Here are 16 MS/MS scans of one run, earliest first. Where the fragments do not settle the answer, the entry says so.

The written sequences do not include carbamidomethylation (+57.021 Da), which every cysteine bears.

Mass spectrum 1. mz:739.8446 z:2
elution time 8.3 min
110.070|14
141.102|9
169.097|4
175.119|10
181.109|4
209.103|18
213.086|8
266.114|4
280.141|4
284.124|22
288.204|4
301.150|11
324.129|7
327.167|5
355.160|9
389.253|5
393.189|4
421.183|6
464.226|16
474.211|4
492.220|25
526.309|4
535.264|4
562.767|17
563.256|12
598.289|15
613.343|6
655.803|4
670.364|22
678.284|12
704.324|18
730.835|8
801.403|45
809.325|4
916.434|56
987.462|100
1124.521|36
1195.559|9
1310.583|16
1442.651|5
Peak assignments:
- 110.070: Imm-H
- 141.102: a2
- 169.097: b2
- 175.119: y1
- 181.109: internal-AH-CO
- 209.103: internal-AH
- 213.086: internal-PD
- 266.114: b3-H2O
- 280.141: internal-AHA
- 284.124: b3
- 288.204: y2
- 324.129: internal-DAH
- 327.167: a4
- 355.160: b4
- 389.253: y3
- 421.183: internal-PDAH
- 464.226: a5
- 474.211: b5-H2O
- 492.220: b5
- 526.309: y4
- 535.264: a6
- 562.767: y10++
- 563.256: b6
- 598.289: y11++
- 613.343: y5
- 655.803: y12++
- 670.364: y6
- 678.284: b7
- 704.324: y13++
- 730.835: precursor-H2O++
- 801.403: y7
- 809.325: b8
- 916.434: y8
- 987.462: y9
- 1124.521: y10
- 1195.559: y11
- 1310.583: y12
Interpretation: APDAHADMGSHTIR - 0.99
Modifications: none
Molecular formula: C60H95N21O21S
Monoisotopic mass: 1477.6732 Da
Precursor mass error: +1.0 ppm
Protein: Alpha-mannosidase (SMACR_00353, A0A8S8ZHH8)
Residues the ladder does not order: none

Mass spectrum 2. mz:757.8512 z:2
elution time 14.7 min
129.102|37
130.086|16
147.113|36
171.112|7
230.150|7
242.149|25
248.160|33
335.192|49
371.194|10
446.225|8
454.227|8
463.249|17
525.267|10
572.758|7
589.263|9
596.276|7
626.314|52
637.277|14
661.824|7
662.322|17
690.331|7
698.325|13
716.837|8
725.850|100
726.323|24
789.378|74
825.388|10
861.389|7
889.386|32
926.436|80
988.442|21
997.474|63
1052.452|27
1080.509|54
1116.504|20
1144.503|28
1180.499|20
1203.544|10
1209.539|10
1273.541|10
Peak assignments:
- 129.102: y1-H2O
- 130.086: y1-NH3
- 147.113: y1
- 171.112: internal-GL
- 230.150: y2-H2O
- 242.149: b3
- 248.160: y2
- 335.192: y3
- 371.194: b4
- 446.225: y4-NH3
- 454.227: b5-CH4SO
- 463.249: y4
- 525.267: b6-CH4SO
- 572.758: y9++
- 589.263: b6
- 626.314: y5
- 637.277: y10++
- 662.322: b7-CH4SO
- 698.325: a7
- 725.850: precursor-CH4SO++
- 726.323: b7
- 789.378: y6
- 825.388: b8-CH4SO
- 861.389: a8
- 889.386: b8
- 926.436: y7
- 997.474: y8
- 1052.452: b9
- 1080.509: y9-CH4SO
- 1116.504: b10-CH4SO
- 1144.503: y9
- 1180.499: b10
- 1203.544: b11-CH4SO
- 1273.541: y10
Interpretation: AGLEM(+15.99)AHYYQSTK - 0.99
Modifications: oxidation on M5
Molecular formula: C66H99N17O22S
Monoisotopic mass: 1513.6871 Da
Precursor mass error: +0.5 ppm
Protein: Glucosamine 6-phosphate N-acetyltransferase (SMACR_06815, A0A8S8ZI87)
Residues the ladder does not order: A1-L3

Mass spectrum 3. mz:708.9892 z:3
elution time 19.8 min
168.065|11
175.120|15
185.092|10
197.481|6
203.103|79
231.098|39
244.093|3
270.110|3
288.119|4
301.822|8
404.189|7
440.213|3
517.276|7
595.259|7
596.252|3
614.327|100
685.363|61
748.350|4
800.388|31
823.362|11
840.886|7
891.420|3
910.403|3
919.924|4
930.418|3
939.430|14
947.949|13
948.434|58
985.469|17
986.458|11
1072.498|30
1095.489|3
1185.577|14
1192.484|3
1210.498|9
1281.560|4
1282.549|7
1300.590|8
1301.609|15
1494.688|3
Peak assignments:
- 175.120: y1
- 203.103: a2
- 231.098: b2
- 244.093: internal-QD
- 270.110: b3-H2O
- 288.119: b3
- 404.189: y3
- 440.213: internal-PLND
- 517.276: y4
- 614.327: y5
- 685.363: y6
- 800.388: y7
- 910.403: y18-H2O++
- 939.430: y19-NH3++
- 947.949: y19++
- 985.469: y9
- 1072.498: y10
- 1185.577: y11
- 1300.590: y12
- 1494.688: y14
Interpretation: TEGGTGQGHDLSGQDAPLNDR - 0.99
Modifications: none
Molecular formula: C84H133N29O36
Monoisotopic mass: 2123.9468 Da
Precursor mass error: -0.5 ppm
Protein: Sphingolipid long chain base-responsive protein LSP1 (SMACR_08062, A0A8S8ZRQ6)
Residues the ladder does not order: T1-E2, G4-Q7, G8-H9, G13-Q14, N19-D20

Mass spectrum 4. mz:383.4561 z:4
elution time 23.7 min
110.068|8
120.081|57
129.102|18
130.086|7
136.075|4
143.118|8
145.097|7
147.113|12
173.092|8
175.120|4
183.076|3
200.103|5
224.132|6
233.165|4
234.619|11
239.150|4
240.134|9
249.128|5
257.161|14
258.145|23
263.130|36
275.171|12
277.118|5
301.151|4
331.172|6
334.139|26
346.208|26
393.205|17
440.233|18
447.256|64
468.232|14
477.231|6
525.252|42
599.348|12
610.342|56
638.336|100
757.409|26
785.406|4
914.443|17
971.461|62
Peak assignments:
- 120.081: Imm-F
- 129.102: y1-H2O
- 130.086: y1-NH3
- 145.097: internal-TA-CO
- 147.113: y1
- 173.092: internal-TA
- 200.103: internal-AQ
- 224.132: y4++
- 234.619: b4++
- 257.161: y2-H2O
- 258.145: y2-NH3
- 263.130: b5++
- 275.171: y2
- 277.118: internal-FE
- 301.151: internal-TAQ
- 331.172: b3
- 334.139: internal-FEG
- 346.208: y3
- 393.205: b7++
- 440.233: a4
- 447.256: y4
- 468.232: b4
- 477.231: b9-H2O++
- 525.252: b5
- 599.348: y6-H2O
- 610.342: a6
- 638.336: b6
- 757.409: a7
- 785.406: b7
- 914.443: b8
- 971.461: b9
Interpretation: RSSHGLFEGLTAQK - 0.99
Modifications: none
Molecular formula: C66H107N21O21
Monoisotopic mass: 1529.7950 Da
Precursor mass error: +0.2 ppm
Protein: Conidiation-specific expression protein (SMACR_04887, A0A8S8ZHG7)
Residues the ladder does not order: R1-S3

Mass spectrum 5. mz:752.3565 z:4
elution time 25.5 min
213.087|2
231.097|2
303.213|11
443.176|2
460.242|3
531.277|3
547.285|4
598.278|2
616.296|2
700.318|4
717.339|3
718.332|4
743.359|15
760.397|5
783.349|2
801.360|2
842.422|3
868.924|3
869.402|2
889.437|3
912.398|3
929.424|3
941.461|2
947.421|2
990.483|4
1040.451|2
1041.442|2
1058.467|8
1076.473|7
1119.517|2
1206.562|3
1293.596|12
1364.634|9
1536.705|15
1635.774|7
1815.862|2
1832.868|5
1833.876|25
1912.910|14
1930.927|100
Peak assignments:
- 213.087: b2-H2O
- 231.097: b2
- 303.213: y2
- 443.176: b4-H2O
- 460.242: internal-TETK
- 547.285: y4
- 700.318: b6-H2O
- 718.332: b6
- 743.359: y6-NH3
- 760.397: y6
- 801.360: b7-H2O
- 868.924: y16++
- 889.437: y7
- 929.424: b8-H2O
- 947.421: b8
- 990.483: y8
- 1058.467: b9-H2O
- 1076.473: b9
- 1119.517: y9
- 1206.562: y10
- 1293.596: y11
- 1364.634: y12
- 1536.705: y14
- 1635.774: y15
- 1815.862: y17-H2O
- 1833.876: y17
- 1912.910: y18-H2O
- 1930.927: y18
Interpretation: ETETKETQEPPTVTAASSETENVEDKR - 0.99
Modifications: none
Molecular formula: C122H200N34O54
Monoisotopic mass: 3005.3949 Da
Precursor mass error: +0.7 ppm
Protein: Altered inheritance of mitochondria protein 21 (SMACR_03393, A0A8S8ZTY2)
Residues the ladder does not order: E1-T2, E3-E6, T7-Q8, T14-A15, N22-V23, E24-D25, K26-R27

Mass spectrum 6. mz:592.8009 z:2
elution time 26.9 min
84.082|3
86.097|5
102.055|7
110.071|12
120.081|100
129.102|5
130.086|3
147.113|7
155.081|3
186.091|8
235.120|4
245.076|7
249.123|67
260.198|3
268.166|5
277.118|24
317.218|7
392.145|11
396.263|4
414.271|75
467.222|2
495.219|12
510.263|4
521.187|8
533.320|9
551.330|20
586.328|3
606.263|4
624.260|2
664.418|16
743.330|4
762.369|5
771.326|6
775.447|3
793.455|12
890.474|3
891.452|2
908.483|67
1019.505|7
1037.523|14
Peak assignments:
- 84.082: Imm-K-NH3
- 86.097: Imm-L/I
- 102.055: Imm-E
- 110.071: Imm-H
- 120.081: Imm-F
- 129.102: y1-H2O
- 130.086: y1-NH3
- 147.113: y1
- 155.081: internal-PG
- 235.120: internal-HP
- 245.076: internal-ED
- 249.123: a2
- 260.198: y2
- 268.166: internal-PGL
- 277.118: b2
- 317.218: y3
- 392.145: b3
- 396.263: y4-H2O
- 414.271: y4
- 495.219: internal-DEIH
- 510.263: y9-H2O++
- 521.187: b4
- 551.330: y5
- 664.418: y6
- 743.330: a6
- 771.326: b6
- 775.447: y7-H2O
- 793.455: y7
- 890.474: y8-H2O
- 891.452: y8-NH3
- 908.483: y8
- 1019.505: y9-H2O
- 1037.523: y9
Interpretation: FEDEIHPGLK - 0.99
Modifications: none
Molecular formula: C54H81N13O17
Monoisotopic mass: 1183.5873 Da
Precursor mass error: -0.1 ppm
Protein: Peptidyl-prolyl cis-trans isomerase (SMACR_01262, A0A8S8ZS96)
Residues the ladder does not order: none

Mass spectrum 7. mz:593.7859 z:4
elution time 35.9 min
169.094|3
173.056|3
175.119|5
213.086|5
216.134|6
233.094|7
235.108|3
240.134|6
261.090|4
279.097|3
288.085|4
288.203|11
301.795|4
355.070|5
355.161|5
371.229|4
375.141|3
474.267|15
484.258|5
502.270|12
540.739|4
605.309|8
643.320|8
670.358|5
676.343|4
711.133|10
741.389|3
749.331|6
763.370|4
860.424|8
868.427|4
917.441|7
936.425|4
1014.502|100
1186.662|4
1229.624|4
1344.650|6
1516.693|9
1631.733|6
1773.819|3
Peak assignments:
- 173.056: internal-DG
- 175.119: y1
- 216.134: internal-SK
- 233.094: a2
- 240.134: internal-PAA
- 261.090: b2
- 288.085: internal-DGD
- 288.203: y2
- 355.161: internal-PAAD
- 371.229: internal-EKL
- 474.267: y4
- 484.258: b4-H2O
- 502.270: b4
- 605.309: y5
- 670.358: b6
- 676.343: y6
- 741.389: b7
- 763.370: y7
- 860.424: y8
- 917.441: y9
- 1014.502: y10
- 1229.624: y12
- 1344.650: y13
- 1516.693: y15
- 1631.733: y16
- 1773.819: y18
Interpretation: MEKLPAADGDDSKPGPSAMGELR - 0.99
Modifications: none
Molecular formula: C98H162N28O36S2
Monoisotopic mass: 2371.1148 Da
Precursor mass error: -0.1 ppm
Protein: Orotate phosphoribosyltransferase (SMACR_01699, A0A8S9A5H5)
Residues the ladder does not order: M1-E2, K3-L4, G9-D10, S12-K13, G20-E21

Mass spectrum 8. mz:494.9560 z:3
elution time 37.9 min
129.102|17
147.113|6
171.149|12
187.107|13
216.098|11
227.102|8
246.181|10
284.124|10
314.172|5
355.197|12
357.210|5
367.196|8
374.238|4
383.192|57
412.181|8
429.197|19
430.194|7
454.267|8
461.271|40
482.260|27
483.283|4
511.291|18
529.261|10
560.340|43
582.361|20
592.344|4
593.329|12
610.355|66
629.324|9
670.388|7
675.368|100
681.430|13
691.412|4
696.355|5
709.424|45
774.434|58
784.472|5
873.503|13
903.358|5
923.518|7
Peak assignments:
- 129.102: y1-H2O
- 147.113: y1
- 187.107: internal-VS
- 216.098: internal-SQ
- 227.102: internal-PE
- 246.181: y2
- 284.124: internal-PEG
- 314.172: internal-VVD
- 357.210: y3-NH3
- 374.238: y3
- 383.192: internal-VPEG
- 430.194: internal-DVSQ
- 454.267: b4
- 461.271: y4
- 482.260: internal-PEGVV
- 511.291: b5
- 560.340: y5
- 582.361: a6
- 592.344: b6-H2O
- 593.329: b6-NH3
- 610.355: b6
- 675.368: y6
- 681.430: a7
- 691.412: b7-H2O
- 709.424: b7
- 774.434: y7
- 873.503: y8
- 923.518: b9
Interpretation: KVPEGVVVDVSQVK - 0.99
Modifications: none
Molecular formula: C66H115N17O21
Monoisotopic mass: 1481.8453 Da
Precursor mass error: +0.6 ppm
Protein: protein disulfide-isomerase (SMACR_01494, A0A8S8ZG83)
Residues the ladder does not order: K1-E4

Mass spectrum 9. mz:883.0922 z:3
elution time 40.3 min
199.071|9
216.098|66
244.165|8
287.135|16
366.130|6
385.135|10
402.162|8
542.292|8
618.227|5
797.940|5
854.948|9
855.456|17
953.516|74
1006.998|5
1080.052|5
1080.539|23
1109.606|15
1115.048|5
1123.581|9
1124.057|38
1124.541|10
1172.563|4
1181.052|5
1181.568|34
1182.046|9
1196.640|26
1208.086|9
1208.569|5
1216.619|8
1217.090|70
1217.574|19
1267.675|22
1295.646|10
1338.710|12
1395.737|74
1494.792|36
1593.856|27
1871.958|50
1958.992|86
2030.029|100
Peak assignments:
- 199.071: b2-NH3
- 216.098: b2
- 244.165: y2
- 287.135: b3
- 366.130: internal-SYD
- 385.135: b4-NH3
- 402.162: b4
- 542.292: y5
- 854.948: y18++
- 855.456: y18++ 13C
- 953.516: y9
- 1006.998: y21-NH3++
- 1109.606: y11
- 1115.048: y23-NH3++
- 1172.563: y24-NH3++
- 1196.640: y12
- 1208.086: y25-NH3++
- 1267.675: y13
- 1338.710: y14
- 1395.737: y15
- 1494.792: y16
- 1593.856: y17
- 1871.958: y19
- 1958.992: y20
- 2030.029: y21
Interpretation: SQADSEASYDVVGAASGVPSRAPNSPK - 0.99
Modifications: none
Molecular formula: C110H175N33O43
Monoisotopic mass: 2646.2522 Da
Precursor mass error: +1.0 ppm
Protein: BSD domain-containing protein (SMACR_06329, A0A8S8ZWI4)
Residues the ladder does not order: S1-Q2, S5-E6, G17-V18, P19-A22, P23-S25, P26-K27

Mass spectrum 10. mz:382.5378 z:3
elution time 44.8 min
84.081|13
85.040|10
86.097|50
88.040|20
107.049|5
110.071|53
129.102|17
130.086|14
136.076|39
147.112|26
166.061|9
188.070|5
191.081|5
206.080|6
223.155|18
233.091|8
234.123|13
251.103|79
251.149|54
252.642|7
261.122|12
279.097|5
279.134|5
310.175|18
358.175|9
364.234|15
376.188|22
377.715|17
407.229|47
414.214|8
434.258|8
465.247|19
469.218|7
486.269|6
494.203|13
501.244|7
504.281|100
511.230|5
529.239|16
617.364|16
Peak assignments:
- 84.081: Imm-K-NH3
- 86.097: Imm-L/I
- 88.040: a1
- 110.071: Imm-H
- 129.102: y1-H2O
- 130.086: y1-NH3
- 136.076: Imm-Y
- 147.112: y1
- 223.155: internal-LH-CO
- 251.103: a2
- 251.149: internal-LH
- 252.642: y4++
- 261.122: internal-PY
- 279.097: b2
- 310.175: y2
- 358.175: internal-PPY
- 364.234: internal-LHI
- 377.715: y6++
- 407.229: y3
- 414.214: internal-YLH
- 434.258: y7++
- 486.269: y4-H2O
- 501.244: a4
- 504.281: y4
- 511.230: b4-H2O
- 529.239: b4
- 617.364: y5
Interpretation: DYLHIPPYK - 0.99
Modifications: none
Molecular formula: C56H80N12O14
Monoisotopic mass: 1144.5917 Da
Precursor mass error: -0.1 ppm
Protein: Methyltransferase type 11 domain-containing protein (SMACR_08982, A0A8S9A213)
Residues the ladder does not order: D1-Y2

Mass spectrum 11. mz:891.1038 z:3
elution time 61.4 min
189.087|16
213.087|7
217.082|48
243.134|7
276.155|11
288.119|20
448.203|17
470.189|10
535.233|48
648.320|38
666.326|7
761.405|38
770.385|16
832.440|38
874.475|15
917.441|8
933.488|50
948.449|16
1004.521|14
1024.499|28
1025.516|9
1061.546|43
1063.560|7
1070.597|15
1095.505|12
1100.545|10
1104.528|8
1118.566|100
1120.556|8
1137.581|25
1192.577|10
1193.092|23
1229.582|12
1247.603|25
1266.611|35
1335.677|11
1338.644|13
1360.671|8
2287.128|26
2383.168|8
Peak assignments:
- 189.087: a2
- 213.087: internal-PD
- 217.082: b2
- 243.134: internal-EL
- 276.155: y2
- 288.119: b3
- 448.203: y4
- 535.233: y5
- 648.320: y6
- 761.405: y7
- 832.440: y8
- 917.441: y18++
- 933.488: y9
- 1004.521: y10
- 1061.546: y11
- 1118.566: y12
- 1247.603: y13
- 2287.128: y22
Interpretation: SEAPPDLKDQTELEGGATALLSGDEK - 0.99
Modifications: none
Molecular formula: C112H183N29O46
Monoisotopic mass: 2670.2872 Da
Precursor mass error: +0.9 ppm
Protein: Prolyl 4-hydroxylase alpha subunit domain-containing protein (SMACR_07835, A0A8S8ZQ74)
Residues the ladder does not order: S1-E2, P5-K8, D9-L13, G23-D24, E25-K26

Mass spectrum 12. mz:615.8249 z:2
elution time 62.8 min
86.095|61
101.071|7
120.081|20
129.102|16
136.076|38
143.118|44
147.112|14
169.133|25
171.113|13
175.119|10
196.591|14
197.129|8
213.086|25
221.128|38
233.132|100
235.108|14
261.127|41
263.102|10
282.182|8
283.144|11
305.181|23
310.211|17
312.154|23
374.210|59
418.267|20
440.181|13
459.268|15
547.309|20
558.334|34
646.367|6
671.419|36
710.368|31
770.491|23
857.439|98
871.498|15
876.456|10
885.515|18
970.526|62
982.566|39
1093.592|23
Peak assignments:
- 86.095: Imm-L/I
- 120.081: Imm-F
- 129.102: y1-H2O
- 136.076: Imm-Y
- 147.112: y1
- 197.129: b2-CH4SO
- 233.132: a2
- 261.127: b2
- 305.181: y3
- 310.211: b3-CH4SO
- 374.210: b3
- 418.267: y4
- 440.181: internal-FYE
- 547.309: y5
- 710.368: y6
- 857.439: y7
- 970.526: y8
Interpretation: M(+15.99)LIFYELSAK - 0.99
Modifications: oxidation on M1
Molecular formula: C58H91N11O16S
Monoisotopic mass: 1229.6366 Da
Precursor mass error: -1.1 ppm
Protein: Uncharacterized protein (SMACR_01469, A0A8S8ZTA1)
Residues the ladder does not order: M1-L2, S8-A9
Probable second peptide in the scan: TFPDVLVVNAR, 2+, precursor 615.85. Ions: y1 175.119, y4 459.268, y5 558.334, y6 671.419, y7 770.491, y8 885.515, y9 982.566

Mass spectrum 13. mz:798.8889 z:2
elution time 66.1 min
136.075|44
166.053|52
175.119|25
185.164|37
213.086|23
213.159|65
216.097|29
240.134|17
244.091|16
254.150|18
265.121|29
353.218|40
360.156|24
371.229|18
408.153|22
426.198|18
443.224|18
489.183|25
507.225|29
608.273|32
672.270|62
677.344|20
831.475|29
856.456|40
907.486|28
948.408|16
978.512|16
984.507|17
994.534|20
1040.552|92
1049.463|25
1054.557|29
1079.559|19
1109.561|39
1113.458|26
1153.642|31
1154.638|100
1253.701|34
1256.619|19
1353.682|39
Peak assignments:
- 136.075: Imm-Y
- 175.119: y1
- 216.097: a2
- 244.091: b2
- 360.156: internal-PFD
- 371.229: internal-ASVL
- 677.344: y12++
- 831.475: y8
- 994.534: y9
- 1109.561: y10
- 1256.619: y11
- 1353.682: y12
Interpretation: DQPFDYSQAASVLR - 0.90
Modifications: none
Molecular formula: C70H105N19O24
Monoisotopic mass: 1595.7580 Da
Precursor mass error: +3.3 ppm
Protein: HRDC domain-containing protein (SMACR_03697, A0A8S9A045)
Residues the ladder does not order: D1-Q2, S7-L13

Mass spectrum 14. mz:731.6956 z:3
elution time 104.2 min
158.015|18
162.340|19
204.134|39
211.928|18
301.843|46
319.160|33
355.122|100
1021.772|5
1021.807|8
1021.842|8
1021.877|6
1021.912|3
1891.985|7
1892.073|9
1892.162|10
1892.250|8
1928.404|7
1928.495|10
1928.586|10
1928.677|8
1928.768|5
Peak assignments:
- 204.134: y2
- 319.160: y3
- 355.122: b3
Interpretation: (-17.03)-QNEMLDISHHVM(+15.99)TLLLDGK - 0.45; alternatively (-17.03)-QNEM(+15.99)LDISHHVMTLLLDGK - 0.15
Positional isomers that this scan does not fully resolve.

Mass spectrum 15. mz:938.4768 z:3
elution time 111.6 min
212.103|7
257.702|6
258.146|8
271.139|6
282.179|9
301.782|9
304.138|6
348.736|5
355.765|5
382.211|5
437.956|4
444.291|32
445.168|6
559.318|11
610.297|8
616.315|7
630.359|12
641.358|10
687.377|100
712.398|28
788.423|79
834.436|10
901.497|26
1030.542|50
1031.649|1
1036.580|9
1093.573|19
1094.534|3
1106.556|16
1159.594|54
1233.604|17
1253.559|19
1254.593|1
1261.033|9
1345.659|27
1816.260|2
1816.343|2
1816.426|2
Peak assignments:
- 212.103: internal-PN
- 258.146: b3
- 271.139: internal-AQA
- 444.291: y4
- 445.168: internal-WEE
- 559.318: y5
- 610.297: internal-PNIGPM
- 630.359: y6
- 641.358: b7
- 687.377: y7
- 712.398: b8
- 788.423: y8
- 901.497: y9
- 1030.542: y10
- 1036.580: b11
- 1159.594: y11
- 1345.659: y12
Interpretation: SGILAQAAPNIGPMFWEEITGADGIVR - 0.90
Modifications: none
Molecular formula: C126H197N33O38S
Monoisotopic mass: 2812.4218 Da
Precursor mass error: -4.7 ppm
Protein: CBM1 domain-containing protein (SMACR_02223, A0A8S8ZSY3)
Residues the ladder does not order: S1-I3, L4-A7, P9-I11, G12-F15, G24-R27

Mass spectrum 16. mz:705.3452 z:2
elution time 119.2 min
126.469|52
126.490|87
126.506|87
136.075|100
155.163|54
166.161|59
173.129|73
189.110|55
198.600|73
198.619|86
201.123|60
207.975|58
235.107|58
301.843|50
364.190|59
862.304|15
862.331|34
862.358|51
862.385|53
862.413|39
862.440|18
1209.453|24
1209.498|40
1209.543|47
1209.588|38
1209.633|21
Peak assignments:
- 136.075: Imm-Y
- 173.129: a2
- 201.123: b2
- 364.190: b3
- 862.385: y7
- 1209.543: y10
Interpretation: SIYAIWDQGNSR - 0.90
Modifications: none
Molecular formula: C62H92N18O20
Monoisotopic mass: 1408.6735 Da
Precursor mass error: +1.6 ppm
Protein: Peptidase A1 domain-containing protein (SMACR_07843, A0A8S8ZLD4)
Residues the ladder does not order: S1-I2, A4-I5, W6-R12

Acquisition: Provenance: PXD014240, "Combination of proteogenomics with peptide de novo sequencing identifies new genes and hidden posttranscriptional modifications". The sample comes from Sordaria macrospora. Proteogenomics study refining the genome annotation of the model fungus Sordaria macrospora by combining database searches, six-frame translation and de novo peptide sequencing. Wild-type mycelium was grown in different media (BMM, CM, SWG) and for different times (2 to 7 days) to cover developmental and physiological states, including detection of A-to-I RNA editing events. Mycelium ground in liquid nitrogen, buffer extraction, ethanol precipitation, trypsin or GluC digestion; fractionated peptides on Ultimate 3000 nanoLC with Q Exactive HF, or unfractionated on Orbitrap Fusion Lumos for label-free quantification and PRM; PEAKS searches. Recorded for this sample: strain: R19027 (wild type); genotype: wild type; genome: PRJNA391581; material: mycelium; time: 7 days; medium: BMM liquid medium; method: trypsin digestion, pH 8. The protease here was trypsin.